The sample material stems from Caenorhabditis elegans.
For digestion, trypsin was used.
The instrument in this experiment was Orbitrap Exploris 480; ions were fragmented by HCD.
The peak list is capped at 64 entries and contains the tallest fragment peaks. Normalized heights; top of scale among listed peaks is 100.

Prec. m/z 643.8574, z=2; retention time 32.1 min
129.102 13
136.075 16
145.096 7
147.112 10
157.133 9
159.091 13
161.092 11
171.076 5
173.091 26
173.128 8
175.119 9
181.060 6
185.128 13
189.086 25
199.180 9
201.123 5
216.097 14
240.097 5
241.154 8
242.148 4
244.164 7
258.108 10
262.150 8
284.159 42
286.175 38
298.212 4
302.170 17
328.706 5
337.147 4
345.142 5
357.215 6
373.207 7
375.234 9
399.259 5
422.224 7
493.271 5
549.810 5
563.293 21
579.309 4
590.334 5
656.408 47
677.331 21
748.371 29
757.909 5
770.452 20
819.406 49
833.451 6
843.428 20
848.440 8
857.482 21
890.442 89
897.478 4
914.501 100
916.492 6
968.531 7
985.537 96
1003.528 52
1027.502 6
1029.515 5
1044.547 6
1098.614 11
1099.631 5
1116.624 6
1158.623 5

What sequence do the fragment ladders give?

Neutral mass 1285.700 Da (precursor m/z 643.8574, 2+).

The y ladder begins at 19.018 (water plus a proton) and is read from the C-terminus:
y1 175.119: +156.101 = R
y2 262.150: +87.031 = S
y3 375.234: +113.084 = L/I
y(n) 656.408: +281.174 = a gap (residues unknown)
y(n) 770.452: +114.044 = N
y(n) 857.482: +87.030 = S
y(n) 914.501: +57.019 = G
y(n) 985.537: +71.036 = A
y(n) 1098.614: +113.077 = L/I
What remains between the final y ion and the whole peptide (MH+)? 188.09 = a gap that may be S + T (this step gives no order)

b ladder (N-terminus first), start = proton (1.007):
b2 189.086: +188.079 = a gap that may be G + M, or S + T (this step gives no order)
b3 302.170: +113.084 = L/I
b4 373.207: +71.037 = A

The steps fix <188.079>LAGSN<281.174>LSR, where a mass stands for residues that they leave open. Leu and Ile weigh the same, so both are written L.

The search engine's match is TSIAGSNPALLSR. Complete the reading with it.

188.079 = TS (calculated 188.080)
281.174 = PAL (calculated 281.174)
Whole peptide: calculated 1285.699 Da, measured 1285.700.

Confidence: 0.99
Labelled peaks:
ion	m/z
internal IA-CO	157.133
a(2)	161.092
b(2)-H2O	171.076
internal SI-CO	173.128
y(1)	175.119
internal IA	185.128
b(2)	189.086
internal SI	201.123
internal AGS	216.097
internal IAG	242.148
y(2)	262.150
b(3)-H2O	284.159
internal ALL	298.212
b(3)	302.170
y(6)++	328.706
b(4)	373.207
y(3)	375.234
y(10)++	493.271
y(11)++	549.810
y(6)	656.408
y(7)	770.452
y(8)	857.482
y(9)-NH3	897.478
y(9)	914.501
y(10)	985.537
y(11)	1098.614